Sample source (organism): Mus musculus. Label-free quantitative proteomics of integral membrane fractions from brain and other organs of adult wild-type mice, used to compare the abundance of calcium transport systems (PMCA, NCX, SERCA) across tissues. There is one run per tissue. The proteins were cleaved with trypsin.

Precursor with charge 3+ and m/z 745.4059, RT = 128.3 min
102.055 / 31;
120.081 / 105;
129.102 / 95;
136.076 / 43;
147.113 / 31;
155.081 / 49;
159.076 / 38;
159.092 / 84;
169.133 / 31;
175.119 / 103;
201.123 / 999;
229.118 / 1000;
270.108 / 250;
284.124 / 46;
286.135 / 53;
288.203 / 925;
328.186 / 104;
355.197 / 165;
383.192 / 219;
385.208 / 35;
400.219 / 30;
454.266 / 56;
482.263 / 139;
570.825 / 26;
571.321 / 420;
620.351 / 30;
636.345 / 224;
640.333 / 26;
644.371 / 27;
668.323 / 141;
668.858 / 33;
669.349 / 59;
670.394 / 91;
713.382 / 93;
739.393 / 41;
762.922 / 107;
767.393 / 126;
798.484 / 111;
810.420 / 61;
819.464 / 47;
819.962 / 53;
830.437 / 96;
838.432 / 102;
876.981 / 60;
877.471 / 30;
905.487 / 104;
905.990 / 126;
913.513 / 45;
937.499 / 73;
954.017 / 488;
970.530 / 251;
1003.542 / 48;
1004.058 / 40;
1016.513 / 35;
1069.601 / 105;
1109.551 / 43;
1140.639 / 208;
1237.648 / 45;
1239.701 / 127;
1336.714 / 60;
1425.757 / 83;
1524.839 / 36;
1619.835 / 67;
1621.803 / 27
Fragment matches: 175.119 = y1+; 288.203 = y2+; 571.321 = y5+; 670.394 = y6+; 798.484 = y7+; 913.513 = y8+; 970.530 = y9+; 1069.601 = y10+; 1140.639 = y11+; 570.825 = y11++; 1239.701 = y12+; 620.351 = y12++; 1425.757 = y13+; 713.382 = y13++; 1524.839 = y14+; 762.922 = y14++; 819.464 = y15++; 876.981 = y16++; 905.487 = y17++; 954.017 = y18++; 636.345 = y18+++; 1003.542 = y19++; 229.118 = b2+; 328.186 = b3+; 482.263 = b5+; 201.123 = a2+; 454.266 = a5+; 739.393 = prec-H2O+++; 155.081 = int. PG; 270.108 = int. PGD; 284.124 = int. PAD; 383.192 = int. PGDI; 385.208 = int. VE(+57.02)V; 400.219 = int. VGDK; 668.323 = int. PGDIVE(+57.02); 819.962 = y15++ 13C; 905.990 = y17++ 13C
Top candidate: DIVPGDIVE(+57.02)VAVGDKVPADIR
Confidence: 45%
Also possible: DIVPGDIVE(+57.02)VAVGDKVPADLR (prob. 45%)
These differ only by I and L, which have the same mass.